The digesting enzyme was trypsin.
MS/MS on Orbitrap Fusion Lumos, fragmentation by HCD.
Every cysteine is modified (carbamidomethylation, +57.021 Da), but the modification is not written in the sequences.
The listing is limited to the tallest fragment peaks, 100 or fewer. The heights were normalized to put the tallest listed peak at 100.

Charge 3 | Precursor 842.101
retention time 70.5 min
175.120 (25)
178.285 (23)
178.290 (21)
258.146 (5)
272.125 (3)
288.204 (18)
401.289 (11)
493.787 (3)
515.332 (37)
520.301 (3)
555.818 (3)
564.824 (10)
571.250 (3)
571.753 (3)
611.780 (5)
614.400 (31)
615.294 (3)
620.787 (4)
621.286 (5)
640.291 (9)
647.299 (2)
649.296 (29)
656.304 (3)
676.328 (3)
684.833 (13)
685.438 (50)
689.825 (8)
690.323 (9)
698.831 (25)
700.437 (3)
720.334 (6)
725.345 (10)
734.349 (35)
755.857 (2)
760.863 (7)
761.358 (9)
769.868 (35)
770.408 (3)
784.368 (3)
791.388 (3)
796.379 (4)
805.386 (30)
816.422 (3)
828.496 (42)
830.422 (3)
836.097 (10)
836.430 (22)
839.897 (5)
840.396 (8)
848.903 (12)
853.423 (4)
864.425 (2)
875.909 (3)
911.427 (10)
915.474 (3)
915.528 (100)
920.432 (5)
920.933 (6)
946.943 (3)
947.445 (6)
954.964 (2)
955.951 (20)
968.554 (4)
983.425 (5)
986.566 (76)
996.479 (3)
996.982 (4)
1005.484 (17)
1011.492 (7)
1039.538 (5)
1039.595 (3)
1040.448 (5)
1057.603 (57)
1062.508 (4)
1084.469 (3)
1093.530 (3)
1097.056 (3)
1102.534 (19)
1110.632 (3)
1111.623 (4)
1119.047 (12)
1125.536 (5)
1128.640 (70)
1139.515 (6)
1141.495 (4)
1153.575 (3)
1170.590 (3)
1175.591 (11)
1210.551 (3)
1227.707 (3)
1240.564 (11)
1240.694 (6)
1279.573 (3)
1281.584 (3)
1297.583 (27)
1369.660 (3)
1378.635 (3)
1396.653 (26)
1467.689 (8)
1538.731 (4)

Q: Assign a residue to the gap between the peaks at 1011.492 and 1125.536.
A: With a residue mass of 114.043, asparagine (N) matches the gap of 114.044.

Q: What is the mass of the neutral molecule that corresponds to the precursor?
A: Taking the proton mass 1.00728 off the m/z and then multiplying by 3 gives 2523.281 Da.

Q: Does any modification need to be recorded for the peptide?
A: Yes, the peptide bears methylation on E19.

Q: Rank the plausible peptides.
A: GVTPVHFDSANDGVAAASE[+14.0157]AVNLLR
Probability correct: 0.90
Other contenders: none close

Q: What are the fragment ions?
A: 175.120 is y(1), 288.204 is y(2), 401.289 is y(3), 515.332 is y(4), 614.400 is y(5), 685.438 is y(6), 828.496 is y(7), 915.528 is y(8), 986.566 is y(9), 493.787 is y(9)²⁺, 1057.603 is y(10), 1128.640 is y(11), 564.824 is y(11)²⁺, 1227.707 is y(12), 258.146 is b(3), 853.423 is b(8), 1011.492 is b(10), 1125.536 is b(11), 1240.564 is b(12), 620.787 is b(12)²⁺, 1297.583 is b(13), 649.296 is b(13)²⁺, 1396.653 is b(14), 698.831 is b(14)²⁺, 1467.689 is b(15), 734.349 is b(15)²⁺, 1538.731 is b(16), 769.868 is b(16)²⁺, 805.386 is b(17)²⁺, 848.903 is b(18)²⁺, 920.432 is b(19)²⁺, 955.951 is b(20)²⁺, 1005.484 is b(21)²⁺, 1062.508 is b(22)²⁺, 1119.047 is b(23)²⁺, 1175.591 is b(24)²⁺, 968.554 is y(9)-H2O, 1039.595 is y(10)-H2O, 520.301 is y(10)-H2O²⁺, 1110.632 is y(11)-H2O, 1111.623 is y(11)-NH3, 555.818 is y(11)-H2O²⁺, 611.780 is b(12)-H2O²⁺, 1279.573 is b(13)-H2O, 640.291 is b(13)-H2O²⁺, 1378.635 is b(14)-H2O, 689.825 is b(14)-H2O²⁺, 690.323 is b(14)-NH3²⁺, 725.345 is b(15)-H2O²⁺, 760.863 is b(16)-H2O²⁺, 761.358 is b(16)-NH3²⁺, 796.379 is b(17)-H2O²⁺, 839.897 is b(18)-H2O²⁺, 840.396 is b(18)-NH3²⁺, 911.427 is b(19)-H2O²⁺, 946.943 is b(20)-H2O²⁺, 947.445 is b(20)-NH3²⁺, 996.479 is b(21)-H2O²⁺, 836.097 is parent-H2O³⁺, 272.125 is internal-DGV, 621.286 is b(12)²⁺ M+1, 836.430 is parent-H2O³⁺ M+1, 920.933 is b(19)²⁺ M+1, 996.982 is b(21)-H2O²⁺ M+1